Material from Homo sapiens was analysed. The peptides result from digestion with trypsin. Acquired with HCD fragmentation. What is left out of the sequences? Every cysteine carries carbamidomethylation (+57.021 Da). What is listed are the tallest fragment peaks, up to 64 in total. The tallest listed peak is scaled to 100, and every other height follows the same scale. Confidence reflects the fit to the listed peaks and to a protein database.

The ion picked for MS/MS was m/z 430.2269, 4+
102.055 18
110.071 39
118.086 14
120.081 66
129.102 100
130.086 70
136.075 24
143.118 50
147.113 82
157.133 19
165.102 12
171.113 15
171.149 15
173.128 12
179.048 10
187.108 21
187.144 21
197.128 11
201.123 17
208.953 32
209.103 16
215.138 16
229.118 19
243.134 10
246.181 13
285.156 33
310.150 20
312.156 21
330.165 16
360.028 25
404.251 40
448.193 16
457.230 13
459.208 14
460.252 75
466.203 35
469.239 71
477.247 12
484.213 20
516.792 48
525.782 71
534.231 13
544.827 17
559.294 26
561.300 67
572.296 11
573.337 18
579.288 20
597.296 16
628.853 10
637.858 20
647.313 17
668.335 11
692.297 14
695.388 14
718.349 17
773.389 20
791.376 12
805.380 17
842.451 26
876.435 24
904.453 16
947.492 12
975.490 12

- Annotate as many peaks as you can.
  m/z 110.071: imm(H)
m/z 120.081: imm(F)
m/z 129.102: y1-H2O
m/z 130.086: y1-NH3
m/z 147.113: y1
m/z 246.181: y2
m/z 310.150: b3
m/z 404.251: y4
m/z 466.203: b5-H2O
m/z 469.239: y8++
m/z 484.213: b5
m/z 525.782: y9++
m/z 534.231: int FRDD
m/z 561.300: y10++
m/z 579.288: b6-H2O
m/z 597.296: b6
m/z 668.335: b7

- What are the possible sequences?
  TAHSSLALFRDDTGVK, 0.99

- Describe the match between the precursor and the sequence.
  Error -0.6 ppm vs. calculated m/z 430.2272.

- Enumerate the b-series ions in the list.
  b3, b5, b6 and b7.